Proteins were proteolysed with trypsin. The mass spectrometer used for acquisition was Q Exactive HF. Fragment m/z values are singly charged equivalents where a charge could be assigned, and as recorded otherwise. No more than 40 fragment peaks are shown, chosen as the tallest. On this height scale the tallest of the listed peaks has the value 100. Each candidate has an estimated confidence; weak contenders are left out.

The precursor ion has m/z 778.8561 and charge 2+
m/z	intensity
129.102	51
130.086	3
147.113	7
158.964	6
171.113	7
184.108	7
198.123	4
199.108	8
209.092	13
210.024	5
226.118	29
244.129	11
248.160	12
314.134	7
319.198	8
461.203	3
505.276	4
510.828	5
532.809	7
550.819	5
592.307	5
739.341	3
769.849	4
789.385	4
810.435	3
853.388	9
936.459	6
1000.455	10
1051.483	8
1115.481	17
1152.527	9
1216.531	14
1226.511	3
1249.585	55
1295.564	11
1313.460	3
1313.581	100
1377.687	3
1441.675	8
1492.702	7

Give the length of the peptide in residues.
Its length is 13 residues.

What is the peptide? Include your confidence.
DKPTDFNM(ox)SWATK
How sure: firm

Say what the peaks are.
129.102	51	y1-H2O
130.086	3	y1-NH3
147.113	7	y1
158.964	6	n/a
171.113	7	internal PT-CO
184.108	7	n/a
198.123	4	n/a
199.108	8	internal PT
209.092	13	n/a
210.024	5	n/a
226.118	29	b2-H2O
244.129	11	b2
248.160	12	y2
314.134	7	internal PTD
319.198	8	y3
461.203	3	internal PTDF
505.276	4	y4
510.828	5	n/a
532.809	7	n/a
550.819	5	n/a
592.307	5	y5
739.341	3	y6
769.849	4	precursor-H2O(2+)
789.385	4	y7-CH4SO
810.435	3	n/a
853.388	9	y7
936.459	6	y8-CH4SO
1000.455	10	y8
1051.483	8	y9-CH4SO
1115.481	17	y9
1152.527	9	y10-CH4SO
1216.531	14	y10
1226.511	3	n/a
1249.585	55	y11-CH4SO
1295.564	11	y11-H2O
1313.460	3	n/a
1313.581	100	y11
1377.687	3	y12-CH4SO
1441.675	8	y12
1492.702	7	n/a

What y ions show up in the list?
y1, y2, y3, y4, y5, y6, y7, y8, y9, y10, y11 and y12.